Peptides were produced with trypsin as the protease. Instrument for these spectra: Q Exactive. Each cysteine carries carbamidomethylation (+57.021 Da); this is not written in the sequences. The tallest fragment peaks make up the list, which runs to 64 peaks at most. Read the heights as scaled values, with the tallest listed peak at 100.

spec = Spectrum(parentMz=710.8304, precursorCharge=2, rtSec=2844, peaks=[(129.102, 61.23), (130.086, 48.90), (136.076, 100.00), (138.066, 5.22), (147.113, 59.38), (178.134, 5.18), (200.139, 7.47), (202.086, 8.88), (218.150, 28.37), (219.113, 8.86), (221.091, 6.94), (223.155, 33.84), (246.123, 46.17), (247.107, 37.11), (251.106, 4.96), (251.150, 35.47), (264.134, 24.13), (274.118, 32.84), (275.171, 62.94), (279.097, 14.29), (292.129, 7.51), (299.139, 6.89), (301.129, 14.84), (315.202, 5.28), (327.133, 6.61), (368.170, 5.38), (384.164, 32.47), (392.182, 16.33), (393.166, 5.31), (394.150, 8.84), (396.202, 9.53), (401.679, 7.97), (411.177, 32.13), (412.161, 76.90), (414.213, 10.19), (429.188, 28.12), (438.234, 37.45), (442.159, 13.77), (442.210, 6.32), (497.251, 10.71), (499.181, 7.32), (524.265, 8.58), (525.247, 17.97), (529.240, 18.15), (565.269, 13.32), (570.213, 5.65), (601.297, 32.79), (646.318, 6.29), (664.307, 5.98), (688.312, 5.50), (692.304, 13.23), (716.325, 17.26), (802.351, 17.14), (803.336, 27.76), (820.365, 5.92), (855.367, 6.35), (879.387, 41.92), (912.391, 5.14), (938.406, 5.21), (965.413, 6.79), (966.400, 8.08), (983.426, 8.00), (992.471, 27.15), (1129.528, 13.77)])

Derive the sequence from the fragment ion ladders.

The precursor's neutral mass is 1419.646 Da, given m/z 710.8304 and charge 2+.

y series, reading in from the C-terminus, initial value water plus a proton (19.018):
y1 147.113: +128.095 = K
y2 218.150: +71.037 = A
y3 275.171: +57.021 = G
y4 438.234: +163.063 = Y
y5 601.297: +163.063 = Y
y6 716.325: +115.028 = D
y7 879.387: +163.062 = Y
y8 992.471: +113.084 = L/I
y9 1129.528: +137.057 = H
From the end of the y ladder to the whole peptide (MH+): 291.13 = a mass that would fit Q + Y

b series, N-terminal end first, starting from the mass of a proton (1.007):
b2 292.129: +291.122 = a mass that would fit Q + Y
b3 429.188: +137.059 = H
b? 820.365: +391.177 = an unassigned stretch
b? 983.426: +163.061 = Y

These singly charged ions give only part of the sequence: [291.122 Da]HLYDYYGAK. Each L may be isoleucine.

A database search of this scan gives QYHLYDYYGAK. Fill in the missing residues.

291.122 = QY (calculated 291.122)
The peptide's calculated mass is 1419.646 Da.

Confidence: almost certain
Fragment annotation: 147.113: y(1), 218.150: y(2), 275.171: y(3), 438.234: y(4), 601.297: y(5), 716.325: y(6), 879.387: y(7), 992.471: y(8), 1129.528: y(9), 565.269: y(9)^2, 292.129: b(2), 429.188: b(3), 820.365: b(6), 983.426: b(7), 129.102: y(1)-18, 130.086: y(1)-17, 200.139: y(2)-18, 274.118: b(2)-18, 411.177: b(3)-18, 412.161: b(3)-17, 524.265: b(4)-18, 525.247: b(4)-17, 688.312: b(5)-17, 802.351: b(6)-18, 803.336: b(6)-17, 401.679: b(6)-18^2, 965.413: b(7)-18, 966.400: b(7)-17, 264.134: a(2), 221.091: int. YG, 223.155: int. HL-28, 251.150: int. HL, 279.097: int. YD, 299.139: int. YY-28, 301.129: int. YH, 327.133: int. YY, 392.182: int. LYD, 414.213: int. YHL, 442.159: int. YDY, 499.181: int. DYYG, 529.240: int. HLYD, 136.076: imm Y